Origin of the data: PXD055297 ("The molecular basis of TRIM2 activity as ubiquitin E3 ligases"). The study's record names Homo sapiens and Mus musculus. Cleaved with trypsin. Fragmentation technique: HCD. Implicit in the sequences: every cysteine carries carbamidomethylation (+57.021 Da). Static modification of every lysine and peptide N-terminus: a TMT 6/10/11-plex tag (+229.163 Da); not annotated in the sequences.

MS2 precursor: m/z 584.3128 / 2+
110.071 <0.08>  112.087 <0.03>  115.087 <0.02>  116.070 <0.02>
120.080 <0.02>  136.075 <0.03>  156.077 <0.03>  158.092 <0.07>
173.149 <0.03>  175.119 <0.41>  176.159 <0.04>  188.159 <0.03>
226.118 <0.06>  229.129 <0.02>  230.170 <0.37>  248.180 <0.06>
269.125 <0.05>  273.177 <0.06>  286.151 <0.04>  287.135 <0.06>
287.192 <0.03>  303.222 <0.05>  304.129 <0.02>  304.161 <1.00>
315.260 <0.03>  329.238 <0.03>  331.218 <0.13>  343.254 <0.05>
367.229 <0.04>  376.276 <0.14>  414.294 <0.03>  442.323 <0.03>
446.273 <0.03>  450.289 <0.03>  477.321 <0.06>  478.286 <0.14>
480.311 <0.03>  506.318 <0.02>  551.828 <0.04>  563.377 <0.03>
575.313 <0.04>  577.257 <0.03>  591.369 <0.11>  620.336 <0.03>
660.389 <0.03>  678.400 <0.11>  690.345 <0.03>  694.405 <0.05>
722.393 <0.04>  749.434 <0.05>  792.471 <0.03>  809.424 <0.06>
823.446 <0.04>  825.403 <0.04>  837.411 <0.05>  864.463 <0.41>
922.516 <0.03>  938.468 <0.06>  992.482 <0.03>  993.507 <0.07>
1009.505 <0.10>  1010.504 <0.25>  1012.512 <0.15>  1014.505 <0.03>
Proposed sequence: TFLSADER (0.99)
Modified residues: only the fixed ones
Monoisotopic mass: 1166.6134 Da
Precursor error: -2.0 ppm
Share of listed intensity explained: 62%
Backbone bonds with an ion: 7 of 7
Measured neutral mass: 1166.611 Da
Termini: one end was not made by the enzyme
Ions assigned:
mz,ion
304.161,y2
864.463,b6
175.119,y1
230.170,intact tag
478.286,b2
331.218,b1
591.369,b3
678.400,b4
158.092,y1-NH3
993.507,b7
287.135,y2-NH3
303.222,a1
837.411,y7
749.434,b5
286.151,y2-H2O
575.313,p-H2O²⁺
660.389,b4-H2O
690.345,y6
450.289,a2
112.087,Imm-R-NH3
563.377,a3
577.257,y5
120.080,Imm-F